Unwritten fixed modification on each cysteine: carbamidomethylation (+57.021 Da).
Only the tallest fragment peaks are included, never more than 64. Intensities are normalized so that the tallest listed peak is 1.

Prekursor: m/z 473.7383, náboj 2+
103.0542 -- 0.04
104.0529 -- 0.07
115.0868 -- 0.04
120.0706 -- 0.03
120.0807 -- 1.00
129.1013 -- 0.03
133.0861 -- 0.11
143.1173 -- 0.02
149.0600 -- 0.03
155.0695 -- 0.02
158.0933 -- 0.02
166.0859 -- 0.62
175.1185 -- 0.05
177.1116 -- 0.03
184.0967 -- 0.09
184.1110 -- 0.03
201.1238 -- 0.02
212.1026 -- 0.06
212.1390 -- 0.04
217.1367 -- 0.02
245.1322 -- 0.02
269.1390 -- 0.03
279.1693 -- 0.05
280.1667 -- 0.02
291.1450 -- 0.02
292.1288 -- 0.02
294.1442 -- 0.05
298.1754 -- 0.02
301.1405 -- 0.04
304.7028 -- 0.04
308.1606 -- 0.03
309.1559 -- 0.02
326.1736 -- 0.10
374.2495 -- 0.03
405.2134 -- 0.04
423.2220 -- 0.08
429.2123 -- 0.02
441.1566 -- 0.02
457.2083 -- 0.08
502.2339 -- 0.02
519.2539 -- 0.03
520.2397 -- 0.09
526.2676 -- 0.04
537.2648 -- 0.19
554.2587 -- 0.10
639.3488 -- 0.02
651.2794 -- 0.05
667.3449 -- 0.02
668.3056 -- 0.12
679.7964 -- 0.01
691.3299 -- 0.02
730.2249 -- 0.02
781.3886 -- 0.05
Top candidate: NPPK[Succinyl]MLF
Est. probability: 90%
Mods: succinylation on K4; Elemental formula: C44H67N9O12S; Monoisotopic mass: 945.4630 Da; Mass error: -1.0 ppm; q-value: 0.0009; Precursor neutral mass: 945.462 Da
Assigned peaks:
* 120.08 = Imm-F
* 166.09 = y1
* 537.26 = b4
* 668.31 = b5
* 554.26 = int. PPK[Succinyl]M
* 520.24 = b4-NH3
* 423.22 = int. PPK[Succinyl]
* 457.21 = int. PK[Succinyl]M
* 104.05 = Imm-M
* 212.10 = b2
* 651.28 = b5-NH3
* 781.39 = b6
* 279.17 = y2
* 269.14 = b4²⁺
* 519.25 = b4-H2O
* 667.34 = int. PPK[Succinyl]ML
* 309.16 = b3
* 291.15 = b3-H2O
* 217.14 = int. ML-CO
* 245.13 = int. ML
* 292.13 = b3-NH3

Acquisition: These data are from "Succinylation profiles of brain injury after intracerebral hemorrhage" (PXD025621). The sample was sourced from Mus musculus. Brain tissue lysed in urea buffer with nicotinamide and trichostatin A, trypsin-digested, succinyllysine peptides enriched with antibody beads, C18 ZipTip desalting; EASY-nLC 1200 reverse-phase gradient, Q Exactive HF(-X) data-dependent HCD, label-free quantification. Conditions of this sample: strain: C57BL/6; material: brain tissue; treatment: sham (saline injection); time: 3 days after surgery; extract: succinyllysine-enriched peptides. Proteins were digested with trypsin. Mass spectrometer Q Exactive HF, fragmentation HCD.